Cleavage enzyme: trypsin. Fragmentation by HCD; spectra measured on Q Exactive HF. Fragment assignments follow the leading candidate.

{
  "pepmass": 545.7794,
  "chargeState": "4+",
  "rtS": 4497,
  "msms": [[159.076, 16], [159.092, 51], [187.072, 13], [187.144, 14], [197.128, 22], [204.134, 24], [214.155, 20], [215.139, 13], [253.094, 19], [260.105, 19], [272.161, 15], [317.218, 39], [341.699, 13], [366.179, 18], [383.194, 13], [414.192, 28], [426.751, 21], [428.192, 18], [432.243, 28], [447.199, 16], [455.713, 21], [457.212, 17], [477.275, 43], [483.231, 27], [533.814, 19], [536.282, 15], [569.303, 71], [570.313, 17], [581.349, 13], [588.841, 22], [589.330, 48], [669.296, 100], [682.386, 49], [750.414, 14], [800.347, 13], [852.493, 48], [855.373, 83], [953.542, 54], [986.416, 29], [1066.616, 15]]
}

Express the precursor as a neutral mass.
With 1.00728 as the proton mass, (m/z − 1.00728) × 4 = 2179.088 Da.

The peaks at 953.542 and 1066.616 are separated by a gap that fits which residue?
The residue mass of leucine or isoleucine (L/I) is 113.084, which matches the gap of 113.074.

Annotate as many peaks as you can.
204.134: y2
317.218: y3
432.243: y4
569.303: y5
682.386: y6
341.699: y6++
852.493: y8
426.751: y8++
953.542: y9
477.275: y9++
1066.616: y10
533.814: y10++
187.072: b2
457.212: b4
669.296: b6
855.373: b7
428.192: b7++
986.416: b8
588.841: y11-H2O++
589.330: y11-NH3++
159.076: a2
187.144: int LT-CO
197.128: int LT-H2O
215.139: int LT
253.094: int HD
260.105: int MQ
272.161: int LTG
366.179: int IHD
483.231: int DNRP
159.092: immonium W

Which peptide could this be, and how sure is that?
ADNRPDWMQLTGLIHDLGK
ID confidence: 0.99

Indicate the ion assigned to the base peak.
That's b6 at m/z 669.296, in other words the first 6 residues (ADNRPD), charge 1+.

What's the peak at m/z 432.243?
It is y4 at m/z 432.243: the last 4 residues (DLGK), charge 1+.

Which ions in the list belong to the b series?
b2, b4, b6, b7 and b8.